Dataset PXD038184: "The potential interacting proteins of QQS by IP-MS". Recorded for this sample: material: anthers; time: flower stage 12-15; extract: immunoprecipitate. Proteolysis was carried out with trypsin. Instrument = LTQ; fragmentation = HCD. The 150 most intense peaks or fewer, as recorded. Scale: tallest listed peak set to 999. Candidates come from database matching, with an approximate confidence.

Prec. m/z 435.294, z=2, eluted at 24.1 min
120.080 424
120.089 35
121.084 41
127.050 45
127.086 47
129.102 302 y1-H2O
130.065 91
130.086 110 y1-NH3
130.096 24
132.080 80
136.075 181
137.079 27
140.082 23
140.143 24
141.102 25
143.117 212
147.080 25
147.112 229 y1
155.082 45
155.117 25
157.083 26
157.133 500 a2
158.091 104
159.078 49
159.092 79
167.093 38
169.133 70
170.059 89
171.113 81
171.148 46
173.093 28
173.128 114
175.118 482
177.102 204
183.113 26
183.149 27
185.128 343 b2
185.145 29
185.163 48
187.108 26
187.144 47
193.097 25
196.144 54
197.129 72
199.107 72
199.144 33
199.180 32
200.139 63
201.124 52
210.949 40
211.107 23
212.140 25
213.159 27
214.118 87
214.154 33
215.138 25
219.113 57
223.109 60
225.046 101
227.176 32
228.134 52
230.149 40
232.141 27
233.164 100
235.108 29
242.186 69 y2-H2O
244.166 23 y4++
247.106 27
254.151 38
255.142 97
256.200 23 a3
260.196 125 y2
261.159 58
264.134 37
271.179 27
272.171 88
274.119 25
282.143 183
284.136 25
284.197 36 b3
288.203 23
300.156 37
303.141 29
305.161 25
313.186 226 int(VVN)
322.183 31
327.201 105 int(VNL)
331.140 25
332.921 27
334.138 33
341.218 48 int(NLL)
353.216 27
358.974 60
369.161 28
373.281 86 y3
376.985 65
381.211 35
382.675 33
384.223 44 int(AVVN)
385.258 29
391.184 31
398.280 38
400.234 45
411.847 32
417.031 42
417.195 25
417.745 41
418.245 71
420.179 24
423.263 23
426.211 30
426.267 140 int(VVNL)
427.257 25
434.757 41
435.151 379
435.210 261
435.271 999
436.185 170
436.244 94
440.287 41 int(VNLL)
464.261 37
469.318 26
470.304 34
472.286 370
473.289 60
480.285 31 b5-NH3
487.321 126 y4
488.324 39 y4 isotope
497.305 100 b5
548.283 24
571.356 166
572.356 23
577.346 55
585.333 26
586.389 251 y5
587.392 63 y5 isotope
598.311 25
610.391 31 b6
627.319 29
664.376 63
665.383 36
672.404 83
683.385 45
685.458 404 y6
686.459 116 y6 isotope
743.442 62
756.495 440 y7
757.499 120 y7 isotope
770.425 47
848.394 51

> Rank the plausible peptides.
IAVVNLLK
Estimated probability: 99%

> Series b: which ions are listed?
b2, b3, b5 and b6.